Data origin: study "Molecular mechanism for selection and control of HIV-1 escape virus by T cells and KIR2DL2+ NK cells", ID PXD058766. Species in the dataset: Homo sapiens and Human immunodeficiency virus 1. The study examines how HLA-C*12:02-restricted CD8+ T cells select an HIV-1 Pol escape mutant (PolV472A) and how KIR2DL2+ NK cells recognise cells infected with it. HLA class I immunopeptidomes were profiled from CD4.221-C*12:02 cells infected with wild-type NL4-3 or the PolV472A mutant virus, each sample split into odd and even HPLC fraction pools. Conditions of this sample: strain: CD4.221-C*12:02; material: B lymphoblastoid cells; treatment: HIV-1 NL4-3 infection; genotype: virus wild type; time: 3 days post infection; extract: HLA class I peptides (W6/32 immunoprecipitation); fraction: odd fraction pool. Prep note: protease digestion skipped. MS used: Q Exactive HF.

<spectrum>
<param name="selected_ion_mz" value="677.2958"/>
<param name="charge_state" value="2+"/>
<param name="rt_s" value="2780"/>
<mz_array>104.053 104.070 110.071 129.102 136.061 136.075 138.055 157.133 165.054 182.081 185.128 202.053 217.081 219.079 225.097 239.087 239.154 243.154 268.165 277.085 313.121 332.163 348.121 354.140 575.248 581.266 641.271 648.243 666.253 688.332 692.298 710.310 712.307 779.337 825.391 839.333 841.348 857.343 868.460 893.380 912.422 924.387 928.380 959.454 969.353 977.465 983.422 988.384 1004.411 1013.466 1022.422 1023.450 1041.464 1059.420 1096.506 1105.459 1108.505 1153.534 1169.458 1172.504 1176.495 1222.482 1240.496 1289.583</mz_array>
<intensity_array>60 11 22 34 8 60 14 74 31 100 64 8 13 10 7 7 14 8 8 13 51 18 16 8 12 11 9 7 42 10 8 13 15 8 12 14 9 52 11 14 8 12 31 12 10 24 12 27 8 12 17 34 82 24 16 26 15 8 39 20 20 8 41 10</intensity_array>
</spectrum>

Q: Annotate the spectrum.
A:
| m/z | ion |
|---|---|
| 104.05 | imm(M) |
| 110.07 | imm(H) |
| 136.08 | imm(Y) |
| 157.13 | a2 |
| 182.08 | y1 |
| 185.13 | b2 |
| 217.08 | SE internal |
| 219.08 | AM[Oxidation] internal |
| 225.10 | HS internal |
| 268.17 | b3-CH4SO |
| 277.09 | M[Oxidation]E internal |
| 313.12 | y2 |
| 332.16 | b3 |
| 348.12 | AM[Oxidation]E internal |
| 354.14 | HSE internal |
| 575.25 | b5 |
| 648.24 | y5-H2O |
| 666.25 | y5 |
| 688.33 | b6 |
| 779.34 | y6 |
| 825.39 | b7 |
| 893.38 | y7 |
| 912.42 | b8 |
| 977.47 | b9-CH4SO |
| 1004.41 | y8-H2O |
| 1013.47 | a9 |
| 1022.42 | y8 |
| 1023.45 | b9-H2O |
| 1041.46 | b9 |
| 1105.46 | y9-CH4SO |
| 1108.51 | b10-CH4SO |
| 1169.46 | y9 |
| 1172.50 | b10 |
| 1176.50 | y10-CH4SO |
| 1222.48 | y10-H2O |
| 1240.50 | y10 |

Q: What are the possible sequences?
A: IAM[Oxidation]ENIHSEMY
Estimated confidence: 99%
Lower-ranked matches: none